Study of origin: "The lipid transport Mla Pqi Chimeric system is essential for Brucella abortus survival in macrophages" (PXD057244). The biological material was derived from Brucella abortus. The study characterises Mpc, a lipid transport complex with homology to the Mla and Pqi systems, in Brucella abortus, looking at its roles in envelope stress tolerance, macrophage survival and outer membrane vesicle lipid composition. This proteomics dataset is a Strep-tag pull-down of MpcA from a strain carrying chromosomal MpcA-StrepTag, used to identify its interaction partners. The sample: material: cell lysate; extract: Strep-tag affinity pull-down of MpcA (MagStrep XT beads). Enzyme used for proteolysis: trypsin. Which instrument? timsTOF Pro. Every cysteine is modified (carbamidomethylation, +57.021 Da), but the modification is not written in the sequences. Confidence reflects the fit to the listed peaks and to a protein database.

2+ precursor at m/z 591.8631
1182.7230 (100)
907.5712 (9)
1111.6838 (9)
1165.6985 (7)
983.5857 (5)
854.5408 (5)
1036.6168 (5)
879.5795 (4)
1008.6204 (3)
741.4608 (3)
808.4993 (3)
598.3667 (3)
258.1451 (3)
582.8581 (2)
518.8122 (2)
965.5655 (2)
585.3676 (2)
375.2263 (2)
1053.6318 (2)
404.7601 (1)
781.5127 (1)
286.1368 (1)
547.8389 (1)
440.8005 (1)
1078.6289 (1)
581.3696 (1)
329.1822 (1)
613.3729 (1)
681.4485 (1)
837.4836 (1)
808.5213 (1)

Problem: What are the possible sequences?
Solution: AKEIRPIVEK (99%)

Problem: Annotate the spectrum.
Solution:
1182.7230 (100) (parent)
907.5712 (9) (b(8))
1111.6838 (9) (y(9))
1165.6985 (7) (?)
983.5857 (5) (y(8))
854.5408 (5) (y(7))
1036.6168 (5) (b(9))
879.5795 (4) (a(8))
1008.6204 (3) (a(9))
741.4608 (3) (y(6))
808.4993 (3) (b(7))
598.3667 (3) (b(5))
258.1451 (3) (y(2)-H2O)
582.8581 (2) (parent-H2O++)
518.8122 (2) (b(9)++)
965.5655 (2) (?)
585.3676 (2) (y(5))
375.2263 (2) (y(3))
1053.6318 (2) (?)
404.7601 (1) (b(7)++)
781.5127 (1) (?)
286.1368 (1) (?)
547.8389 (1) (y(9)-NH3++)
440.8005 (1) (?)
1078.6289 (1) (?)
581.3696 (1) (?)
329.1822 (1) (b(3))
613.3729 (1) (?)
681.4485 (1) (?)
837.4836 (1) (?)
808.5213 (1) (?)

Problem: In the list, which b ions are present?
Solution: b3, b5, b7, b8 and b9.

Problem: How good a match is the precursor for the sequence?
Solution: Error in ppm: -1.3 (calculated m/z 591.8639).

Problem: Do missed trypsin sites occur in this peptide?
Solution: The peptide has 1, after K2.